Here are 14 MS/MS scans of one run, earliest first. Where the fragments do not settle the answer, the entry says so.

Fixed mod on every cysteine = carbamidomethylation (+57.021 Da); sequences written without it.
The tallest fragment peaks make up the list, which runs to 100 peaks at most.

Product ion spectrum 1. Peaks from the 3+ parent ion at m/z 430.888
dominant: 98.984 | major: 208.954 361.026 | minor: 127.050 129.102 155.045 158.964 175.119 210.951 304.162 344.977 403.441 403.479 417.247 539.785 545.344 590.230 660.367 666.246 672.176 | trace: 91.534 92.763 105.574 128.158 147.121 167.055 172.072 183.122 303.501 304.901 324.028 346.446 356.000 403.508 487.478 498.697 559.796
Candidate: unknown

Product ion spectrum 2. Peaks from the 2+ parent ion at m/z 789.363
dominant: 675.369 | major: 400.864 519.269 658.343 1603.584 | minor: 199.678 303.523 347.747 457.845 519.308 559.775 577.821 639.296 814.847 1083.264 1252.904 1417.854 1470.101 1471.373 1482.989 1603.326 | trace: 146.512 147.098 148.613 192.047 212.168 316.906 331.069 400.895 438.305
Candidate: unassigned

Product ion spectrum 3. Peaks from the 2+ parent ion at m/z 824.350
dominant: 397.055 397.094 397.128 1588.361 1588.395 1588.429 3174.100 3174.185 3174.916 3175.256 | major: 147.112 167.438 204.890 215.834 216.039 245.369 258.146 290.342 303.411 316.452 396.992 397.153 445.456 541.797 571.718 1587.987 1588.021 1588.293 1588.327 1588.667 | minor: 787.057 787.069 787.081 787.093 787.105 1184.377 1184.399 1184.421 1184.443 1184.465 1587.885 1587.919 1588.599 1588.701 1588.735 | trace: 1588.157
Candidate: no reliable match

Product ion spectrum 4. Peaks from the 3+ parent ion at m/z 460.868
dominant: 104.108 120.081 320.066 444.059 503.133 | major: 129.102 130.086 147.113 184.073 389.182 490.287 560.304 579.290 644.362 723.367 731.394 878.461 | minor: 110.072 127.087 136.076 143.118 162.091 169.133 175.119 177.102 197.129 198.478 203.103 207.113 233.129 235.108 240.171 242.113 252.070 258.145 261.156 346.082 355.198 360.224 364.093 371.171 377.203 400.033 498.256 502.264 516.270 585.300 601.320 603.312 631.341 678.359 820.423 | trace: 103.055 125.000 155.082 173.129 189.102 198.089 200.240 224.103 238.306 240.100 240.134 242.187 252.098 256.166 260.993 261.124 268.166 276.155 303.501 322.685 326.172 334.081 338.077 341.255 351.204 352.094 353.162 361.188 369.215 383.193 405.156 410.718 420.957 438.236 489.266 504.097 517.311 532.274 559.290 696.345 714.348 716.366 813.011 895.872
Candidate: no reliable match

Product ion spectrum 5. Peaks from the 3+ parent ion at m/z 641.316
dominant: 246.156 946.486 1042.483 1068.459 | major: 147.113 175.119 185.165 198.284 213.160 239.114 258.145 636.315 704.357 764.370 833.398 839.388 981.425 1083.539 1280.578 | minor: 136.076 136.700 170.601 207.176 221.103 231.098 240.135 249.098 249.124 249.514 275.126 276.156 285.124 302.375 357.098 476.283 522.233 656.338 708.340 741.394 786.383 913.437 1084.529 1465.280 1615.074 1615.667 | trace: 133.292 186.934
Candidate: KVEEDTHHLETLEDAR [90%]
Marked peaks:
175.119,y1
246.156,y2
704.357,y6
833.398,y7
946.486,y8
1083.539,y9
839.388,b7
708.340,b12-NH3++

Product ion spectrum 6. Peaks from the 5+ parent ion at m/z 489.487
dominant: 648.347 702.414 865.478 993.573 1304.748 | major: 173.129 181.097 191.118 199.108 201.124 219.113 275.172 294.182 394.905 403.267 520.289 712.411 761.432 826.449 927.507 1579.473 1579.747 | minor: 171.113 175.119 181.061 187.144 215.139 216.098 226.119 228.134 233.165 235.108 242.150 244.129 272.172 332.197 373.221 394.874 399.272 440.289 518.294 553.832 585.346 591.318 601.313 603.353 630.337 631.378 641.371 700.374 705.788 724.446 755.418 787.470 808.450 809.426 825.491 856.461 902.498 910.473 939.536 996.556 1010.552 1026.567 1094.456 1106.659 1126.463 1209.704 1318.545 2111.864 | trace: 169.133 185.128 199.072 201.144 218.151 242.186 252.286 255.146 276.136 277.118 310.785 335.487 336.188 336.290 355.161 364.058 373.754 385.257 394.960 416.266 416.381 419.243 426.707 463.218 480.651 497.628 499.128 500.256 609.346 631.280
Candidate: no reliable match

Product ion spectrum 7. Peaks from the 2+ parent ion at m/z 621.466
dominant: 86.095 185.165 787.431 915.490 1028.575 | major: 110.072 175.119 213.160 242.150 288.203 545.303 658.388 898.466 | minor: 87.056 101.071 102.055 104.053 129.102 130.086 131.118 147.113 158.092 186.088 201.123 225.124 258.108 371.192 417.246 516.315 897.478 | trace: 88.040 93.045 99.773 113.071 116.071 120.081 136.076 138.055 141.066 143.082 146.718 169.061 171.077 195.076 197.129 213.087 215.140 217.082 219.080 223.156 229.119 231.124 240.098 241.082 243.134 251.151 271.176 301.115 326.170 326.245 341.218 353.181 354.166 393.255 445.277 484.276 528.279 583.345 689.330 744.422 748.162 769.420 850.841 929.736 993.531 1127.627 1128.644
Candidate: no reliable match
Seems to contain ions of: LVLQELQELR (2+, m/z 620.87): y1 175.119, b2 213.160, y2 288.203, b3 326.245, y3 417.246, y4 545.303, b5 583.345, y5 658.388, y6 787.431, y7 915.490, y8 1028.575

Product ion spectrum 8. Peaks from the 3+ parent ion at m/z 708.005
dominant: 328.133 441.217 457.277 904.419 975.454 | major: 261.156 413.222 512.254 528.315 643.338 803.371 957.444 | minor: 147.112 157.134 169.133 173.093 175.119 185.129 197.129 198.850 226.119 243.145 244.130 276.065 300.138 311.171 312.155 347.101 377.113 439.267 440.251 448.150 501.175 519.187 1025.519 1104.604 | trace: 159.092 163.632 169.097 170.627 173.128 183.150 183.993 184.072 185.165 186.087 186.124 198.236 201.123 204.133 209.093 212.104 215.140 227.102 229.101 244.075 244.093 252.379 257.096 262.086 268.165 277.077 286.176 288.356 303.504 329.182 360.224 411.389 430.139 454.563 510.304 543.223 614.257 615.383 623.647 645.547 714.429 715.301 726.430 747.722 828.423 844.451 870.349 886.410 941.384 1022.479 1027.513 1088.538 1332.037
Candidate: no reliable match

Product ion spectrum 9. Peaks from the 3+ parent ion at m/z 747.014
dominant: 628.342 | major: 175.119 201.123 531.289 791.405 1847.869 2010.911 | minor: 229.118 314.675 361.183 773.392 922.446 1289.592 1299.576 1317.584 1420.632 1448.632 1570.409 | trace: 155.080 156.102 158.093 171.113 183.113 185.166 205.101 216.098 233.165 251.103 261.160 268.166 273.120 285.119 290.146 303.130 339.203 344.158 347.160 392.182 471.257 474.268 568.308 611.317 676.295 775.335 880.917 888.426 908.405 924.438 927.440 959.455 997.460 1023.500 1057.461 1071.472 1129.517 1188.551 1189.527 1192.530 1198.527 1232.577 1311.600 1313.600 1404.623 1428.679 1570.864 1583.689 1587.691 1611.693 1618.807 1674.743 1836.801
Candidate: no peptide assigned

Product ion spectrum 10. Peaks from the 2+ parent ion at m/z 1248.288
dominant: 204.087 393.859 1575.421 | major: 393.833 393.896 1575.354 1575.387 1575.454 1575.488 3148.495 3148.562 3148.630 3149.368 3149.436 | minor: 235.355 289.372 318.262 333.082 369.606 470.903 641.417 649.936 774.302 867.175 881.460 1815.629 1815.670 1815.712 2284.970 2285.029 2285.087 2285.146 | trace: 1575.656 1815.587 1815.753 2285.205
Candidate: unassigned

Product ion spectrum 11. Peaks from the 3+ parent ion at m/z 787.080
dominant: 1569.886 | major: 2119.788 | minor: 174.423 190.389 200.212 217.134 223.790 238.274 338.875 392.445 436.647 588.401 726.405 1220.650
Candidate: unknown

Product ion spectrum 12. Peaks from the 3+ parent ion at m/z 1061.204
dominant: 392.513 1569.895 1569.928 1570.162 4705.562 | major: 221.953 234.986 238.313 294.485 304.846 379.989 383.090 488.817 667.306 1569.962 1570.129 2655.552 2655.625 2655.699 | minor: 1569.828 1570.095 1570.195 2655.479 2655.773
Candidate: none found

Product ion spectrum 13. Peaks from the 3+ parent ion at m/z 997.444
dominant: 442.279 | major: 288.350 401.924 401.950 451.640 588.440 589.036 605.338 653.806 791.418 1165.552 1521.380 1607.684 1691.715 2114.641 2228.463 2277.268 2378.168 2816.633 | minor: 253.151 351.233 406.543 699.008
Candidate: QM(+15.99)VENSFESFYNWFDSTAWYPLGR [60%] or another sequence or form [40%]
Marked peaks:
442.279,y4
605.338,y5
791.418,y6
1165.552,y10

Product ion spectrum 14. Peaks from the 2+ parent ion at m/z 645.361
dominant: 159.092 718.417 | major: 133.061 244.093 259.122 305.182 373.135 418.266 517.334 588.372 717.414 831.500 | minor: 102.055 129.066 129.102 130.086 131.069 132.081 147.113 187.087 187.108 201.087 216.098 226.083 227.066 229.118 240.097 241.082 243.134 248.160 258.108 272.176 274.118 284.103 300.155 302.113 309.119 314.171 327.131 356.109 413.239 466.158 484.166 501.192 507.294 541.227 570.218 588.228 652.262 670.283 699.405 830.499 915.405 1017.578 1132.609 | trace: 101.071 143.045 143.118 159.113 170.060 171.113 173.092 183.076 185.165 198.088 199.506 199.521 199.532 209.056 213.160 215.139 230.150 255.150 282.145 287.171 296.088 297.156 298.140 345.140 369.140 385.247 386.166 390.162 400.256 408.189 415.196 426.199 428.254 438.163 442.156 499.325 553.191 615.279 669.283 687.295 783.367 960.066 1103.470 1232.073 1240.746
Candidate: no reliable match
Seems to contain ions of: DQEQSVLDWIEAVLGTK (3+, m/z 644.33): y1 147.113, b2 244.093, y2 248.160, y3 305.182, b3 373.135, y4 418.266, b4 501.192, y5 517.334, b5 588.228, y6 588.372, b6 687.295, y7 717.414, y8 830.499, b8 915.405

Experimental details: The specimen is from Schistosoma mansoni. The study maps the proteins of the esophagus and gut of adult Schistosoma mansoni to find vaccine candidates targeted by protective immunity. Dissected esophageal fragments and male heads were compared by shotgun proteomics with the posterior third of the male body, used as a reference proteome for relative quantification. Recorded for this sample: material: esophageal fragment; time: adult, 45 days after mouse infection. enzyme=trypsin.